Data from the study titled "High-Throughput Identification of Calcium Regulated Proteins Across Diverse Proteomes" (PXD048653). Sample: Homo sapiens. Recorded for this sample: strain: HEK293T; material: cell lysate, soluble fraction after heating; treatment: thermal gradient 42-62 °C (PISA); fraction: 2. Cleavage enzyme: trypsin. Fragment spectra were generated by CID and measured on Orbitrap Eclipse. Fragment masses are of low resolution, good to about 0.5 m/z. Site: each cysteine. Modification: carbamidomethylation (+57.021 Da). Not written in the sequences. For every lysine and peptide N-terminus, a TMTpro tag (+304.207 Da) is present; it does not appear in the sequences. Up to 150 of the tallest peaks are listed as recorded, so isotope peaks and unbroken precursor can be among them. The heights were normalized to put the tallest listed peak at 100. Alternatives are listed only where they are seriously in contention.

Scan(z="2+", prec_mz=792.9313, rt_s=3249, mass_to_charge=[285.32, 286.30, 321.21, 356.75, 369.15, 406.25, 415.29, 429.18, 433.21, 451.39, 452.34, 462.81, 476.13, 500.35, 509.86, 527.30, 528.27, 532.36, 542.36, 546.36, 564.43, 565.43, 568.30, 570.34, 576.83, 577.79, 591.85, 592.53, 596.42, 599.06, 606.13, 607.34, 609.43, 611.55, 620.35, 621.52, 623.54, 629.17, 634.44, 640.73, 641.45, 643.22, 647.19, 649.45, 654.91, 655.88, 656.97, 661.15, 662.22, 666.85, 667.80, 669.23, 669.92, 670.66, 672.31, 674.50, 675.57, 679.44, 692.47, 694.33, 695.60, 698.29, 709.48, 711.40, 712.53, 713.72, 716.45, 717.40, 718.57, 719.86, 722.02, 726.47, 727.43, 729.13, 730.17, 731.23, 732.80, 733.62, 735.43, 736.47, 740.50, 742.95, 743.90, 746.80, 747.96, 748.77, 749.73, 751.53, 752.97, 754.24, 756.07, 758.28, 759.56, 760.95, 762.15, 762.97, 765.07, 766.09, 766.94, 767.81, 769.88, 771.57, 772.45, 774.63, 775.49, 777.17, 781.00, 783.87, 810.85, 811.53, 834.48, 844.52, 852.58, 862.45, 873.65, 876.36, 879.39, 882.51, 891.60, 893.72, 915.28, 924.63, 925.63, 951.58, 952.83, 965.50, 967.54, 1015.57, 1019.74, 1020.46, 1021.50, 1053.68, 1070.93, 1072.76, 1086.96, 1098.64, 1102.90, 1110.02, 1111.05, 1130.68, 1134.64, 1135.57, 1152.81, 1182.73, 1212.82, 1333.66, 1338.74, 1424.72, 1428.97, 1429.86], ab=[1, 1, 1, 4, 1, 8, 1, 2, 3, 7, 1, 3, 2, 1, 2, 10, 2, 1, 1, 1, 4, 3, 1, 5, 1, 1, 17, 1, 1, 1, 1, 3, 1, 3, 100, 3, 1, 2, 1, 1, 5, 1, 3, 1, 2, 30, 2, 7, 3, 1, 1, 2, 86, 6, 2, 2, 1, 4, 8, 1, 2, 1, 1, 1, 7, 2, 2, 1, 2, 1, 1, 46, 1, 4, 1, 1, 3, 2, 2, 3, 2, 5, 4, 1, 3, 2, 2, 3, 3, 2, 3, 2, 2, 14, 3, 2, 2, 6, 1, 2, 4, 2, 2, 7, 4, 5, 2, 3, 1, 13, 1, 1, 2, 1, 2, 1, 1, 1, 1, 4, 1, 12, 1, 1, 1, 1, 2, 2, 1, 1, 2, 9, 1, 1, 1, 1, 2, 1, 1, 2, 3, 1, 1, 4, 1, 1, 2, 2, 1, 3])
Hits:
* QHAAVLEEGVLD | confident, 99%
Mods: only the fixed ones; Chemical formula: C63[13C]7H114N16[15N]2O23; Precursor mass error: +0.0 ppm; Cleavages seen: 11 of 11; Protein: Bifunctional 3'-phosphoadenosine 5'-phosphosulfate synthase 2 (PAPSS2, O95340); Location: 461-472; Taxon: Homo sapiens; Observed mass: 1583.848 Da; Specificity: one end was not made by the enzyme; Order taken from the database: none
Interpreted peaks: 873.65 [y8], 433.21 [b1], 570.34 [b2], 641.45 [b3], 712.53 [b4], 811.53 [b5], 924.63 [b6], 1053.68 [b7], 527.30 [b7++], 1182.73 [b8], 591.85 [b8++], 620.35 [b9++], 669.92 [b10++], 726.47 [b11++], 1134.64 [y11-H2O], 713.72 [b4 M+1], 925.63 [b6 M+1], 1135.57 [y11-H2O M+1]